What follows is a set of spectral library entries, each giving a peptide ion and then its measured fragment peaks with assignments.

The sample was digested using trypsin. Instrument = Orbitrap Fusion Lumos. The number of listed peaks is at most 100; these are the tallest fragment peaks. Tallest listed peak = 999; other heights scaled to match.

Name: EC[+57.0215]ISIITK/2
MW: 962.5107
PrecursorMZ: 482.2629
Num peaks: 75
102.055 73 a1
110.071 19
116.017 14
120.081 15
129.066 396
129.103 112 y1-H2O
130.087 69 y1-NH3
133.043 27 imm C(cam)
136.076 25
147.076 100
147.113 198 y1
155.082 17
173.092 34
173.129 68 int IS-CO
181.061 46
183.113 32 int IS-H2O
187.144 21 int IT-CO
197.128 10 int IT-H2O
199.071 14
199.181 19 int II-CO
201.124 176 int IS
212.140 16
215.140 69 int IT
227.049 46
227.176 17 int II
229.102 12
230.150 109 y2-H2O
244.075 312
246.128 86 int C[+57.0215]I-CO
248.161 610 y2
255.044 24
262.086 45 a2
262.141 14
266.151 19
269.186 12
272.071 523 b2-H2O
273.052 12
274.122 24 int C[+57.0215]I
290.081 146 b2
294.145 40
296.197 172 int ISI-H2O
312.156 19
314.208 171 int ISI
328.223 14 int IIT
343.144 24 int C[+57.0215]IS-H2O
343.235 36 y3-H2O
357.161 78
361.156 20 int C[+57.0215]IS
361.245 415 y3
363.168 19
385.155 82 b3-H2O
397.245 49
399.298 31
403.164 15 b3
415.256 91 int SIIT
427.291 30 int ISII
454.176 211
456.229 28
472.188 109 b4-H2O
474.329 154 y4
510.328 17
528.341 17
539.264 19
543.350 46 y5-H2O
561.361 999 y5
567.261 35
585.277 17
602.326 19
619.419 15
656.435 43 y6-H2O
674.445 586 y6
733.365 12
816.466 30 y7-H2O
817.456 10 y7-NH3
834.474 94 y7
Est. probability: 99%

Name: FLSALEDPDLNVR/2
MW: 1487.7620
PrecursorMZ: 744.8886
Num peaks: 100
129.102 129
130.086 66
136.076 106
147.112 131
159.092 264
171.113 42
175.119 130 y1
178.245 51
183.112 41
183.149 38
197.128 41
199.181 61
201.124 61
202.083 42
212.103 55
213.087 110
215.139 49
228.135 91
233.165 299 a2
239.114 35
243.134 51
244.166 68
254.150 72 int LSA-H2O
258.153 38
259.122 44
261.160 92 b2
265.192 31
272.162 74 int LSA
284.125 30
288.203 32
325.188 32
326.171 59 int PDL
330.181 116 b3-H2O
342.129 35 int EDP
343.160 32 int DLN
345.104 36
348.193 53 b3
359.169 32
369.248 45
399.272 59
401.219 42 b4-H2O
437.214 42
438.171 34
441.203 33
458.188 35
465.282 37
501.314 266 y4
503.207 42
551.258 43
580.281 33
620.284 39
626.314 39
666.283 43
679.347 36
713.396 999 y6
719.351 44
728.350 40
730.346 35
739.399 66
762.348 31
767.390 51
778.399 30
779.364 119
786.362 34
794.409 31
795.443 42
798.474 40
801.351 31
823.441 40
828.419 152 y7
832.435 101
839.517 37
850.434 32
877.419 32
878.427 88
913.495 88
931.507 34
939.434 98
957.461 250 y8
994.502 38
1007.513 33
1011.467 42
1026.584 39
1055.480 46
1070.538 108 y9
1096.497 46
1108.549 38
1113.535 94
1115.518 54
1122.529 65
1141.587 71 y10
1142.575 41
1153.539 32
1166.531 40
1225.531 38
1228.616 262 y11
1230.606 44
1242.586 47
1292.628 46
1570.712 87
Est. probability: 99%